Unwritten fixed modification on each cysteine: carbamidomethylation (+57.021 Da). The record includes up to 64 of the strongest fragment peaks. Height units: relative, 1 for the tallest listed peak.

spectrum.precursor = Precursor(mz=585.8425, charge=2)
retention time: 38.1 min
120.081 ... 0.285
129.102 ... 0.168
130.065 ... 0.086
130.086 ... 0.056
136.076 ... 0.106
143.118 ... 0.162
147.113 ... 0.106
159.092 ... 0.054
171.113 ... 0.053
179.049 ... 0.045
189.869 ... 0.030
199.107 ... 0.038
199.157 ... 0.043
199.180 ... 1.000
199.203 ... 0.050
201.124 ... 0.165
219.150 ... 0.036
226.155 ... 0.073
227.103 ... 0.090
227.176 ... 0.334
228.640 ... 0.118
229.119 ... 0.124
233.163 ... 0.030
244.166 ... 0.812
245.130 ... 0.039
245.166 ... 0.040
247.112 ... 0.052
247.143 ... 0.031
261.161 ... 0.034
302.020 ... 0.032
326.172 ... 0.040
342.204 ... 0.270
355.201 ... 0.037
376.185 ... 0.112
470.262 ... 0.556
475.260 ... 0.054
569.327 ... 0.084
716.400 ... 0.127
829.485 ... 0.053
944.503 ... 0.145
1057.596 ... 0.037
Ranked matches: {"ILDIFVPEPK": 0.99}
Mods: none
Error: +0.7 ppm
Bonds covered: 8 of 9
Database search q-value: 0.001
Precursor neutral mass: 1169.670 Da
Peak labels: y(1) (147.11), y(2) (244.17), y(4) (470.26), y(5) (569.33), y(6) (716.40), y(7) (829.49), y(8) (944.50), y(9) (1057.60), b(2) (227.18), b(3) (342.20), y(1)-18 (129.10), y(1)-17 (130.09), y(2)-18 (226.16), y(3)-18 (355.20), a(2) (199.18), int(PE-28) (199.11), int(LD-28) (201.12), int(FV-28) (219.15), int(PE) (227.10), int(LD) (229.12), int(IF-28) (233.16), int(FV) (247.14), int(IF) (261.16), int(VPE) (326.17), int(DIF) (376.19), int(DIFV) (475.26), immonium F (120.08)

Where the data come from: Protease for the digest: trypsin. Data were collected with HCD fragmentation on Q Exactive HF.